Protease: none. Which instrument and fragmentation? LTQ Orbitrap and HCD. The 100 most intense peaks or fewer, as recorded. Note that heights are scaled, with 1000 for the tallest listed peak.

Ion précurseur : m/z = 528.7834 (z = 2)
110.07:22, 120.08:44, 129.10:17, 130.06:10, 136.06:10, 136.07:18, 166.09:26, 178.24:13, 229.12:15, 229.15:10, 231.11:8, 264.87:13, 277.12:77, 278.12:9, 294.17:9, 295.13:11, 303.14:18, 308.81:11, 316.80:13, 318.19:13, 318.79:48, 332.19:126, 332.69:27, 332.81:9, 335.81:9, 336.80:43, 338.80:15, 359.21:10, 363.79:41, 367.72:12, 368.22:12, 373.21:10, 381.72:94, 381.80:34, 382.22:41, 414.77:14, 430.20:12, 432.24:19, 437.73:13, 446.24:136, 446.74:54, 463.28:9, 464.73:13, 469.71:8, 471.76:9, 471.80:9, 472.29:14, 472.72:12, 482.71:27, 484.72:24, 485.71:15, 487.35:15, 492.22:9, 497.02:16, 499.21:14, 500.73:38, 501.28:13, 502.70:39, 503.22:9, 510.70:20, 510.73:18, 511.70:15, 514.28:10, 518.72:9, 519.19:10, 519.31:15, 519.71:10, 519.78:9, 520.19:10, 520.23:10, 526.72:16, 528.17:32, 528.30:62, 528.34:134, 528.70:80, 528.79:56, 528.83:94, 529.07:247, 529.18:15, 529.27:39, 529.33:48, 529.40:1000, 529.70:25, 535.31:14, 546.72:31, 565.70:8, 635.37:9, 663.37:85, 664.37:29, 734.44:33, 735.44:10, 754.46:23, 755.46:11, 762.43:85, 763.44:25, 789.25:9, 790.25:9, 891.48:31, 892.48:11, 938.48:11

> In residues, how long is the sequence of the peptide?
The peptide is 9 residues long.

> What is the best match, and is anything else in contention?
HRAGLQVEF (98%)

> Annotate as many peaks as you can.
110.07 (Imm-H); 120.08 (Imm-F); 166.09 (y1); 229.12 (int(VE)); 277.12 (y2-H2O); 278.12 (y2-H2O M+1); 294.17 (b2); 295.13 (y2); 332.19 (b6(2+)); 332.69 (b6(2+) M+1); 373.21 (b7-NH3(2+)); 381.72 (b7(2+)); 382.22 (b7(2+) M+1); 437.73 (b8-NH3(2+)); 446.24 (b8(2+)); 446.74 (b8(2+) M+1); 519.78 (prec-H2O(2+)); 535.31 (b5); 635.37 (a6); 663.37 (b6); 664.37 (b6 M+1); 734.44 (a7); 735.44 (a7 M+1); 762.43 (b7); 763.44 (b7 M+1); 891.48 (b8); 892.48 (b8 M+1)

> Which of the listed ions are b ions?
b2, b5, b6, b7 and b8.

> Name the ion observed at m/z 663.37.
m/z 663.37 represents b6, namely the first 6 residues (HRAGLQ), charge 1+.

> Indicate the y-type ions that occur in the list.
y1 and y2.

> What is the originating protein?
Oxysterols receptor LXR-beta (NR1H2, P55055), residues 340 to 348.